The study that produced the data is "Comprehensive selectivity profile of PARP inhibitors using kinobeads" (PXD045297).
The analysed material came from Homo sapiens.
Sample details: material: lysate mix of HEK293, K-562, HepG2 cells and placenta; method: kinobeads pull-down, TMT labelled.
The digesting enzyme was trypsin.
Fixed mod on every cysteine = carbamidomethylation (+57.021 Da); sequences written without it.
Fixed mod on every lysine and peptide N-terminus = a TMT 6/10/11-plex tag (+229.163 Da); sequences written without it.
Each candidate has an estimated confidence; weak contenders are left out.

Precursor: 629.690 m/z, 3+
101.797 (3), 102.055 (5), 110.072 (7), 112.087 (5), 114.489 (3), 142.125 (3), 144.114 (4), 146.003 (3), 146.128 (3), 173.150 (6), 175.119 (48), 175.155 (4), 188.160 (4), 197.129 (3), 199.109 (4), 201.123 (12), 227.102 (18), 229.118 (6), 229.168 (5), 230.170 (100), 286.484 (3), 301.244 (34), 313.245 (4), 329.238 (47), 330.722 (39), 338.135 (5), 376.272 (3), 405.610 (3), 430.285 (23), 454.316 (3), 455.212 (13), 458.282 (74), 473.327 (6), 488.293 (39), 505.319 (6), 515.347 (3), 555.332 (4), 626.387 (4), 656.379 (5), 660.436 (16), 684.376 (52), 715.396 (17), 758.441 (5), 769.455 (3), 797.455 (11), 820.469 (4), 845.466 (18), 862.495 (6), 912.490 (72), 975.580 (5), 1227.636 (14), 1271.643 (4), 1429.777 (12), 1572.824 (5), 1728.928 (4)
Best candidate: VEPELDISDQKR
Certainty: firm, 99%
Next best: none
Molecular formula: C76[13C]8H141N19[15N]2O27; Intensity explained: 87%; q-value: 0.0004; Organism: Homo sapiens; Measured neutral mass: 1886.048 Da; Termini: one end was not made by the enzyme
Fragment matches: 230.170 -> whole tag; 458.282 -> b2; 912.490 -> b6; 684.376 -> b4; 175.119 -> y1; 329.238 -> b1; 330.722 -> y3++; 488.293 -> y6++; 301.244 -> a1; 430.285 -> a2; 845.466 -> y5-NH3; 227.102 -> int EP; 715.396 -> y10++; 660.436 -> y3; 1227.636 -> b9; 455.212 -> int PELD; 1429.777 -> y10; 201.123 -> int IS; 797.455 -> b5; 862.495 -> y5; 229.118 -> int LD; 975.580 -> y6; 112.087 -> Imm-R-NH3; 656.379 -> a4; 758.441 -> y4-NH3; 102.055 -> Imm-E; 199.109 -> int EP-CO; 555.332 -> b3; 515.347 -> y2-NH3